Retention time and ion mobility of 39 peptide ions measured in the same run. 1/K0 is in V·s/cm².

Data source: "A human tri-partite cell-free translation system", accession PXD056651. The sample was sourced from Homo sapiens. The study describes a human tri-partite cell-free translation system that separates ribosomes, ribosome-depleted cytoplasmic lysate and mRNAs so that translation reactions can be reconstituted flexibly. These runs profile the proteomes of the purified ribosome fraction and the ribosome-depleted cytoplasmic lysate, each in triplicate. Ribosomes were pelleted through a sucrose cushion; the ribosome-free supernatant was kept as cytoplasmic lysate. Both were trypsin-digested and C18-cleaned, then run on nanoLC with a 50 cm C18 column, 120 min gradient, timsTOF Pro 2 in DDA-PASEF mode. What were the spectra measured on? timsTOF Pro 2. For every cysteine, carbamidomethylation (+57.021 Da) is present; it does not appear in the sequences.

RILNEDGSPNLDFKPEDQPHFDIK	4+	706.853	69.4	0.935
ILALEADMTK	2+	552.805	62.7	0.871
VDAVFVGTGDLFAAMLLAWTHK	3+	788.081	105.8	1.021
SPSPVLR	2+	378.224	35.0	0.726
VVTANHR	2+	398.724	5.8	0.745
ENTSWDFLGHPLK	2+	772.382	74.3	1.040
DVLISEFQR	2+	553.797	67.5	0.872
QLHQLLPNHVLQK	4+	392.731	44.9	0.745
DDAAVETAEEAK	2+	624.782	25.5	0.896
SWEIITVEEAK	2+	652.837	74.1	0.937
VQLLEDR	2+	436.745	36.9	0.783
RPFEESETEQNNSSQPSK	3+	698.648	16.4	0.822
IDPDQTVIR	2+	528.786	40.2	0.833
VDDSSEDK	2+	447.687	4.3	0.747
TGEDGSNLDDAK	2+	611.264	14.1	0.886
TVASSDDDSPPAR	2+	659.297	14.9	0.907
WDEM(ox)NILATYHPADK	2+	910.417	64.5	1.099
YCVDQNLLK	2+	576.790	52.5	0.917
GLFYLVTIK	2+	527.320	92.0	0.847
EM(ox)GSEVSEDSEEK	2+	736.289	11.7	0.945
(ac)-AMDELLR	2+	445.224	57.0	0.830
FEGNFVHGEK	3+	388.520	26.3	0.717
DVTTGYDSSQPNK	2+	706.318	21.1	0.948
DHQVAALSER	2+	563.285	20.2	0.850
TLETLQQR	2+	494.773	25.8	0.818
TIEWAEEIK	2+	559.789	62.4	0.875
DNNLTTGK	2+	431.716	11.3	0.761
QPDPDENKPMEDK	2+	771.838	14.0	0.964
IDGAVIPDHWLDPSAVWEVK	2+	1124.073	103.8	1.240
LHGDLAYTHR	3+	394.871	16.5	0.727
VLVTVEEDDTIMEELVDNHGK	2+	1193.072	92.6	1.289
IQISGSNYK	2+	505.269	28.1	0.822
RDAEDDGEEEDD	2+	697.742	9.3	0.910
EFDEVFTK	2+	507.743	53.4	0.817
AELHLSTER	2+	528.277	23.6	0.849
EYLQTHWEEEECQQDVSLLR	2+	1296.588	72.1	1.300
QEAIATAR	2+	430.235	14.3	0.806
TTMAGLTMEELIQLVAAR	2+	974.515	105.5	1.229
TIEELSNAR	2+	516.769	28.9	0.824